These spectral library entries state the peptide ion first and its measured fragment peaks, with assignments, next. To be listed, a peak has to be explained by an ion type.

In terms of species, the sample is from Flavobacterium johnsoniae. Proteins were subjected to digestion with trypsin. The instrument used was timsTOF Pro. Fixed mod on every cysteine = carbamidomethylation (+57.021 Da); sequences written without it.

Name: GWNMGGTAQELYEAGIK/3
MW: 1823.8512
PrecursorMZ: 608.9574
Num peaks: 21
244.110 40 b2
317.214 11 y3
358.151 74 b3
360.133 9 internal NMGG
388.255 30 y4
397.228 11 y7^2
406.194 13 internal ELY
430.193 10 internal TAQE
517.301 17 y5
525.780 17 y9^2
546.210 13 b5
631.323 12 y12-H2O^2
631.824 13 y12-NH3^2
660.340 12 y13-NH3^2
680.358 100 y6
757.305 51 b8-H2O
793.445 95 y7
922.487 41 y8
1033.530 15 y9-NH3
1050.545 53 y9
1121.578 18 y10
Probability: 99%